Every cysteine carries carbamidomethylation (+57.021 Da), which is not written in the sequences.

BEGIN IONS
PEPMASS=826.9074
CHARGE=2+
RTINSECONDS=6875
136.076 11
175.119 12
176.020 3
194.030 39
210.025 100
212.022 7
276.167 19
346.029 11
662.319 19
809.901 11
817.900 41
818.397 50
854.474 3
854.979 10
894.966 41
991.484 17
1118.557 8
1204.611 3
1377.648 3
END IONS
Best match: QRYVDLMVNEETR [90%]
Error: +0.9 ppm
Matched intensity: 42%
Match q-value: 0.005
Taxon: Pseudomonas putida
Neutral mass: 1651.800 Da
Assigned peaks:
136.08  immonium Y
175.12  y1
276.17  y2
662.32  b5
817.90  precursor-H2O^2+
818.40  precursor-NH3^2+
991.48  y8
1377.65  b11

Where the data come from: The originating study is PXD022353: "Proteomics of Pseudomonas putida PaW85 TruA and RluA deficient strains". The material is from Pseudomonas putida KT2440. Recorded for this sample: strain: PaW85 (KT2440 isogenic); material: whole cells; genotype: truA deletion; medium: M9 glucose + casamino acids; time: mid-log phase. The enzyme used for digestion was trypsin. Instrument = LTQ Orbitrap XL.